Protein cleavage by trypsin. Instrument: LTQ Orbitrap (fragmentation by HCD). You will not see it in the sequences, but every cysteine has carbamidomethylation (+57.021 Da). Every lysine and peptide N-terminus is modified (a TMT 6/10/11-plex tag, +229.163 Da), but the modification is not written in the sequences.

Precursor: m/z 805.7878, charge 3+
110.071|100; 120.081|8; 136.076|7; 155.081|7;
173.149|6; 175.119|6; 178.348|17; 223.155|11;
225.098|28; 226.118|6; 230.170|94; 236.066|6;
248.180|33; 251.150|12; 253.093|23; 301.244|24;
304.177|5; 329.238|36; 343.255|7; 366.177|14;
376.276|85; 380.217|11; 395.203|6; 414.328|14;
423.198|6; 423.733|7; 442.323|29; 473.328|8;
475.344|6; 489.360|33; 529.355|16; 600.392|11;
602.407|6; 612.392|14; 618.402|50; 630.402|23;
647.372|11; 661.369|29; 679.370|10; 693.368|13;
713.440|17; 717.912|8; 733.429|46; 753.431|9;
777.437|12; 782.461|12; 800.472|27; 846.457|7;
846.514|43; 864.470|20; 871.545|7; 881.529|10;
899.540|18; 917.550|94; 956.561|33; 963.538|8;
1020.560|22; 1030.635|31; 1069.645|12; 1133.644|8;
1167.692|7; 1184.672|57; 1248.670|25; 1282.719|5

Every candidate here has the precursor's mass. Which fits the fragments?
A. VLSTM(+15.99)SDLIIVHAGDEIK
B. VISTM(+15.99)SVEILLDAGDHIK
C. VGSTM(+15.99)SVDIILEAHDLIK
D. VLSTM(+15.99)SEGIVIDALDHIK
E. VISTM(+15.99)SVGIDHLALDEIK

It is E, VISTM(+15.99)SVGIDHLALDEIK. b and y ions with a match: 11 for A, 10 for B, 6 for C, 9 for D and 20 for E.

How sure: near certain, 99%
Explained peaks: 110.07 immonium H, 223.16 int. HL-28, 225.10 int. DH-28, 230.17 cleaved tag, 251.15 int. HL, 253.09 int. DH, 301.24 a1, 329.24 b1, 366.18 int. IDH, 376.28 y1, 414.33 a2, 423.20 int. GIDH, 442.32 b2, 489.36 y2, 529.36 b3, 600.39 y3-18, 602.41 a4, 612.39 b4-18, 618.40 y3, 630.40 b4, 693.37 b11^2, 713.44 b5-64, 717.91 y11-18^2, 733.43 y4, 777.44 b5, 800.47 b6-64, 846.46 b6-18, 846.51 y5, 864.47 b6, 899.54 y6-18, 917.55 y6, 956.56 b8-64, 963.54 b7, 1020.56 b8, 1030.64 y7, 1069.65 b9-64, 1133.64 b9, 1167.69 y8, 1184.67 b10-64, 1248.67 b10, 1282.72 y9